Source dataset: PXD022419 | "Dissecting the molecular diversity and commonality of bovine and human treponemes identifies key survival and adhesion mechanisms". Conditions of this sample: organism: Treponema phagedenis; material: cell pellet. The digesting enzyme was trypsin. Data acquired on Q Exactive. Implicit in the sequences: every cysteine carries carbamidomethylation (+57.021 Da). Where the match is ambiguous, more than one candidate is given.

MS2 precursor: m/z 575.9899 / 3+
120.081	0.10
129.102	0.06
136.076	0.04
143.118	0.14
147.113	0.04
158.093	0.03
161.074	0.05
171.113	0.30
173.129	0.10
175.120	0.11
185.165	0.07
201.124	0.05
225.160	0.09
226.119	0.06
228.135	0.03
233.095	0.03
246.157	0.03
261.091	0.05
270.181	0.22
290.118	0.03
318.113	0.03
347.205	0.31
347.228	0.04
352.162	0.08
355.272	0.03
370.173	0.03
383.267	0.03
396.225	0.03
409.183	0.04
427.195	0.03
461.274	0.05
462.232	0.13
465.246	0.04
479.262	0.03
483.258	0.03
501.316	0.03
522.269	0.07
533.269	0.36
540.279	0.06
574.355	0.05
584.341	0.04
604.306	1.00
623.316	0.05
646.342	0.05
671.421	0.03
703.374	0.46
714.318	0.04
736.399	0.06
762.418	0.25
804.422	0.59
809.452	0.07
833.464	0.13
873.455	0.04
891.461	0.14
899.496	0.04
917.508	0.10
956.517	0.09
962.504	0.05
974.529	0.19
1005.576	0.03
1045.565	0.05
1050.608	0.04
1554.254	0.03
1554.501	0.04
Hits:
1. VAVIGSGPAGLTVAADTAR | very high, 99%
Molecular formula: C74H128N22O25
Intensity explained: 68%
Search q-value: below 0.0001
Protein: NADPH-dependent glutamate synthase (sudA, A0A0B7GTF1)
Location: 180-198
Identified fragments:
120.081	0.10 none
129.102	0.06 none
136.076	0.04 none
143.118	0.14 a2
147.113	0.04 none
158.093	0.03 y1-NH3
161.074	0.05 none
171.113	0.30 b2
173.129	0.10 internal TV-CO
175.120	0.11 y1
185.165	0.07 none
201.124	0.05 internal TV
225.160	0.09 none
226.119	0.06 internal GPA
228.135	0.03 none
233.095	0.03 none
246.157	0.03 y2
261.091	0.05 none
270.181	0.22 b3
290.118	0.03 none
318.113	0.03 none
347.205	0.31 y3
347.228	0.04 none
352.162	0.08 none
355.272	0.03 a4
370.173	0.03 none
383.267	0.03 b4
396.225	0.03 none
409.183	0.04 none
427.195	0.03 none
461.274	0.05 none
462.232	0.13 y4
465.246	0.04 none
479.262	0.03 none
483.258	0.03 none
501.316	0.03 none
522.269	0.07 none
533.269	0.36 y5
540.279	0.06 none
574.355	0.05 none
584.341	0.04 b7
604.306	1.00 y6
623.316	0.05 none
646.342	0.05 none
671.421	0.03 none
703.374	0.46 y7
714.318	0.04 none
736.399	0.06 none
762.418	0.25 none
804.422	0.59 y8
809.452	0.07 b10
833.464	0.13 none
873.455	0.04 none
891.461	0.14 none
899.496	0.04 y9-H2O
917.508	0.10 y9
956.517	0.09 y10-H2O
962.504	0.05 none
974.529	0.19 y10
1005.576	0.03 b12-H2O
1045.565	0.05 y11
1050.608	0.04 none
1554.254	0.03 none
1554.501	0.04 none